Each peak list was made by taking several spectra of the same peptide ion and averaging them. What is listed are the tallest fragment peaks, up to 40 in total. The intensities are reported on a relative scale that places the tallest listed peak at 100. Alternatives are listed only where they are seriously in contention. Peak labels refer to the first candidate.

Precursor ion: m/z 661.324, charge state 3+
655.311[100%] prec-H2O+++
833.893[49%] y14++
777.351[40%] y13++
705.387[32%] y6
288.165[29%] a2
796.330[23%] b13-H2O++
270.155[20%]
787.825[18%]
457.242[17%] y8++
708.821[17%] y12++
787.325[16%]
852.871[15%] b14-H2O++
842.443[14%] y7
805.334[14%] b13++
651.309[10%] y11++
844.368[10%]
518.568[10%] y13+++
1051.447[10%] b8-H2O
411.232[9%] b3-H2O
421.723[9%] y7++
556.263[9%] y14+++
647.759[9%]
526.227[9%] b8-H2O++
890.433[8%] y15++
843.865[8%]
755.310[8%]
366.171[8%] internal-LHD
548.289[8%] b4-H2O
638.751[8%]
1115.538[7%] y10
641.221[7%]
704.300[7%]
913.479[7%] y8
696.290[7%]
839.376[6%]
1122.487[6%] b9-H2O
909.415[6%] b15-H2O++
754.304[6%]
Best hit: W[Oxidation]ILHDWSDAHC[Carbamidomethyl]ATLLK
Chance of being right: 99%
Molecular formula: C90H132N24O25S
Monoisotopic mass: 1980.9516 Da
Backbone bonds with an ion: 10 of 15
Protein: Caffeic acid 3-O-methyltransferase (COMT, Q06509)
Position in protein: 267-282
Taxon: Zea mays
Order taken from the database: S7-D8, C11-T13, L14-K16

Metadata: organism=Zea mays. Fragmentation | CID.